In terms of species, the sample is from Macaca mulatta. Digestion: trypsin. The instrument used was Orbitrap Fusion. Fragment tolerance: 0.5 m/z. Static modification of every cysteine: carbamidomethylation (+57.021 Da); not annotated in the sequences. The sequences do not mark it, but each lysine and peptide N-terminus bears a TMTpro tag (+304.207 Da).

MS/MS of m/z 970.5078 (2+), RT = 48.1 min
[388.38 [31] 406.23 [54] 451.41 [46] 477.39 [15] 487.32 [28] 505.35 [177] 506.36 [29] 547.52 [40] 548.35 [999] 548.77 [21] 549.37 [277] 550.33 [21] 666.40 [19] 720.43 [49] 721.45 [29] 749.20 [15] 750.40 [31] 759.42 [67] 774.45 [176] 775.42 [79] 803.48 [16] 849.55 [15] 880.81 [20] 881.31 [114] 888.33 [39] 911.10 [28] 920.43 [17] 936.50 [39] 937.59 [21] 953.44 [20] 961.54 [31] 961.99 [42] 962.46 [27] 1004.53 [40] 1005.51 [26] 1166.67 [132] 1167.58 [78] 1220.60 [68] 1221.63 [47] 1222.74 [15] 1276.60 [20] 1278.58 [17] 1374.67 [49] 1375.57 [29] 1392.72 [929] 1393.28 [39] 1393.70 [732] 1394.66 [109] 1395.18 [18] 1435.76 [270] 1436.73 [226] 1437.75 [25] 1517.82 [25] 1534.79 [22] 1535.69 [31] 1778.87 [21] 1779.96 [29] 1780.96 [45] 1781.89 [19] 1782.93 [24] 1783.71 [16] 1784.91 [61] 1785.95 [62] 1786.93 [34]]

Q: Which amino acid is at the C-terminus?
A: Lysine, i.e. K.

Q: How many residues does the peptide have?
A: Its length is 13 residues.

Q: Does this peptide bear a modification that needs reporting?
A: No.

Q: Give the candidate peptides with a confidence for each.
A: TVPGDTESEGDPK (confidence 0.99)

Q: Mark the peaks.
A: y1 = 451.41; y2 = 548.35; y4 = 720.43; y5 = 849.55; y6 = 936.50; y8 = 1166.67; y11 = 1435.76; y12 = 1534.79; b1 = 406.23; b2 = 505.35; b5 = 774.45; b7 = 1004.53; b9 = 1220.60; b11 = 1392.72; y12-17 = 1517.82; b2-18 = 487.32; b11-18 = 1374.67; a2 = 477.39; parent-18(2+) = 961.54; b2 M+1 = 506.36; y4 M+1 = 721.45; b5 M+1 = 775.42; y6 M+1 = 937.59; b7 M+1 = 1005.51; y8 M+1 = 1167.58; b9 M+1 = 1221.63; b11-18 M+1 = 1375.57; y11 M+1 = 1436.73

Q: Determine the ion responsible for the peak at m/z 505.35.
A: The ion b2 accounts for m/z 505.35: the first 2 residues (TV), charge 1+.

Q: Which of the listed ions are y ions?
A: y1, y2, y4, y5, y6, y8, y11 and y12.

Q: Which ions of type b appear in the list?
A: b1, b2, b5, b7, b9 and b11.

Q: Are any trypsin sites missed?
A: Zero missed sites.